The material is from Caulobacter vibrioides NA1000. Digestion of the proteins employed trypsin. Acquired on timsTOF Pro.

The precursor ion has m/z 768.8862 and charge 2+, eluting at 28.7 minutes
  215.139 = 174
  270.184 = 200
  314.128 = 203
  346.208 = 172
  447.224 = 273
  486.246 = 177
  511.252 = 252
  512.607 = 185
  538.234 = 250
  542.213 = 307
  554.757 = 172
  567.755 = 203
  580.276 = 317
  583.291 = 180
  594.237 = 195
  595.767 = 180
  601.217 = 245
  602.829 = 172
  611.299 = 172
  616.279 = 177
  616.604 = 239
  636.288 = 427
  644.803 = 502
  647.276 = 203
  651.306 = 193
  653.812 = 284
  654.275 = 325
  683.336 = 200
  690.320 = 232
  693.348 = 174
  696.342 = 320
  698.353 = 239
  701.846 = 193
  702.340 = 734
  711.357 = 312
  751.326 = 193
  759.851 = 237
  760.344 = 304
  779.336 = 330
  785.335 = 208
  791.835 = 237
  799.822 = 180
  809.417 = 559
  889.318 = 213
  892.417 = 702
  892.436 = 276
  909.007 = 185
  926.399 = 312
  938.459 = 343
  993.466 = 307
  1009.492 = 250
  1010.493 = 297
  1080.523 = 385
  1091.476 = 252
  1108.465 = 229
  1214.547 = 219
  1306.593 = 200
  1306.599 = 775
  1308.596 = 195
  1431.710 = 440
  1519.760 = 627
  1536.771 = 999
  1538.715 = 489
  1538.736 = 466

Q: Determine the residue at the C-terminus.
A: The residue is valine (V).

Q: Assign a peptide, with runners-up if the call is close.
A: TLNQAAEGHADPTLV
Est. probability: 0.99

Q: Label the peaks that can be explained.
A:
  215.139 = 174 b2+
  270.184 = 200 n/a
  314.128 = 203 n/a
  346.208 = 172 n/a
  447.224 = 273 n/a
  486.246 = 177 n/a
  511.252 = 252 b5-NH3+
  512.607 = 185 n/a
  538.234 = 250 n/a
  542.213 = 307 n/a
  554.757 = 172 b11++
  567.755 = 203 n/a
  580.276 = 317 n/a
  583.291 = 180 n/a
  594.237 = 195 n/a
  595.767 = 180 n/a
  601.217 = 245 n/a
  602.829 = 172 n/a
  611.299 = 172 n/a
  616.279 = 177 n/a
  616.604 = 239 n/a
  636.288 = 427 n/a
  644.803 = 502 b13-H2O++
  647.276 = 203 n/a
  651.306 = 193 n/a
  653.812 = 284 b13++
  654.275 = 325 n/a
  683.336 = 200 n/a
  690.320 = 232 n/a
  693.348 = 174 n/a
  696.342 = 320 n/a
  698.353 = 239 n/a
  701.846 = 193 b14-NH3++
  702.340 = 734 n/a
  711.357 = 312 n/a
  751.326 = 193 n/a
  759.851 = 237 n/a
  760.344 = 304 n/a
  779.336 = 330 n/a
  785.335 = 208 n/a
  791.835 = 237 n/a
  799.822 = 180 n/a
  809.417 = 559 y8+
  889.318 = 213 n/a
  892.417 = 702 n/a
  892.436 = 276 n/a
  909.007 = 185 n/a
  926.399 = 312 n/a
  938.459 = 343 y9+
  993.466 = 307 b10+
  1009.492 = 250 y10+
  1010.493 = 297 y10+ M+1
  1080.523 = 385 y11+
  1091.476 = 252 b11-NH3+
  1108.465 = 229 n/a
  1214.547 = 219 n/a
  1306.593 = 200 n/a
  1306.599 = 775 b13+
  1308.596 = 195 n/a
  1431.710 = 440 n/a
  1519.760 = 627 n/a
  1536.771 = 999 p+
  1538.715 = 489 n/a
  1538.736 = 466 n/a

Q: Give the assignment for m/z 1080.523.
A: Ion: y11+. m/z: 1080.523. Corresponds to the last 11 residues (AAEGHADPTLV), charge 1+.

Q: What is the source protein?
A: UPF0246 protein CCNA_03496 (CCNA_03496, B8H5B6), residues 152 to 166.

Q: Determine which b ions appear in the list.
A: b2, b10, b11 and b13.